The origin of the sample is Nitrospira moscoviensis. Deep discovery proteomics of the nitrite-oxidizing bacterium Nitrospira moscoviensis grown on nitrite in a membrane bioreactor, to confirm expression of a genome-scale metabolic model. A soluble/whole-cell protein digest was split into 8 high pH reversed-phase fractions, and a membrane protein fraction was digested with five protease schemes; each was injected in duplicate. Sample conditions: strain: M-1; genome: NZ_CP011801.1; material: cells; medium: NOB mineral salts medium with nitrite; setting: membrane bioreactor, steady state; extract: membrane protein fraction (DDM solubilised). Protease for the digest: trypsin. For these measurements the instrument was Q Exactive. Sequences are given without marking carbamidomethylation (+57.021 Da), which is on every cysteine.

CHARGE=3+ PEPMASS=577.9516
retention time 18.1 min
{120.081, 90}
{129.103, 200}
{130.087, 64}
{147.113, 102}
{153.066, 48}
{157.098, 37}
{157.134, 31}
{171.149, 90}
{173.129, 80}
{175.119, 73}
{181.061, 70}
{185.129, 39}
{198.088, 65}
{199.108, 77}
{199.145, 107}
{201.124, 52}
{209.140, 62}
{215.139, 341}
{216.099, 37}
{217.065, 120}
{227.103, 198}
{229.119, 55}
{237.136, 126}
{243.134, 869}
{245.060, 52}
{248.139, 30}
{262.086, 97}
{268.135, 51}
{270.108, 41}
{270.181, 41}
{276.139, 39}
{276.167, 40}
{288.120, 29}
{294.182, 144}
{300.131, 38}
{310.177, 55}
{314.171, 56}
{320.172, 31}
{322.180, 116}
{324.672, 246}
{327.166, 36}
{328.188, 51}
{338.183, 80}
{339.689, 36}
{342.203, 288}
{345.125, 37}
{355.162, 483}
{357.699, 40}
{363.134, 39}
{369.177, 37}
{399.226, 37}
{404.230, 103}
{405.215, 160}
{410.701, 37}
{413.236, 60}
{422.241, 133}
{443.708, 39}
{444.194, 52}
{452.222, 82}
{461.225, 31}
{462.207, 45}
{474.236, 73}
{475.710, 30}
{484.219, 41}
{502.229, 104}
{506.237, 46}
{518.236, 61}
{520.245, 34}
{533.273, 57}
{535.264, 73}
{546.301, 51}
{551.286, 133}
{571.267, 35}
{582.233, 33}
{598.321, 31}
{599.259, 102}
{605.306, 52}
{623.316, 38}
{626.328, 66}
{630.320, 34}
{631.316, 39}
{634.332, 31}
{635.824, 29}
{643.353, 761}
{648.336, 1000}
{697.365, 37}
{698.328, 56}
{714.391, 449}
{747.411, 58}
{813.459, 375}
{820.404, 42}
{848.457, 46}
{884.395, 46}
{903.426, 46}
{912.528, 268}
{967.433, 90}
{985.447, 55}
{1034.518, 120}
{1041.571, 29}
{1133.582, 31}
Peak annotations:
| m/z | ion |
|---|---|
| 147.113 | y1 |
| 294.182 | y2 |
| 422.241 | y3 |
| 551.286 | y4 |
| 276.139 | y4^2 |
| 648.336 | y5 |
| 324.672 | y5^2 |
| 747.411 | y6 |
| 848.457 | y7 |
| 1034.518 | y9 |
| 1133.582 | y10 |
| 635.824 | y11^2 |
| 262.086 | b2 |
| 363.134 | b3 |
| 462.207 | b4 |
| 599.259 | b5 |
| 300.131 | b5^2 |
| 698.328 | b6 |
| 884.395 | b8 |
| 985.447 | b9 |
| 129.103 | y1-18 |
| 130.087 | y1-17 |
| 404.230 | y3-18 |
| 405.215 | y3-17 |
| 533.273 | y4-18 |
| 630.320 | y5-18 |
| 631.316 | y5-17 |
| 198.088 | b2-64 |
| 245.060 | b2-17 |
| 345.125 | b3-18 |
| 444.194 | b4-18 |
| 535.264 | b5-64 |
| 582.233 | b5-17 |
| 634.332 | b6-64 |
| 369.177 | b7-18^2 |
| 967.433 | b9-18 |
| 484.219 | b9-18^2 |
| 571.267 | a5 |
| 270.108 | int GET-18 |
| 288.120 | int GET |
| 320.172 | int TVH-18 |
| 338.183 | int TVH |
| 355.162 | int PEQ |
| 502.229 | int PEQF |
| 120.081 | F immonium |
Top hit: M(ox)NTVHVGETVPEQFK 99%
PTMs: oxidation on M1
Elemental formula: C75H118N20O25S
Calculated monoisotopic mass: 1730.8298 Da
Precursor error: +1.8 ppm
Explained intensity: 43%
Bonds covered: 12 of 14
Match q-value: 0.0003
Protein: Bacterioferritin (bfrB, A0A0K2G8K8)
Residues: 74-88
Species: Nitrospira moscoviensis
Neutral mass: 1730.833 Da
Residues whose order the peaks leave open: M1-N2, G7-E8
Likely also present: IEVVAPGVNTR (2+), giving y1 175.119, b2 243.134, y2 276.167, b3 342.203, y5 546.301, y6 643.353, y7 714.391, y8 813.459, y9 912.528, y10 1041.571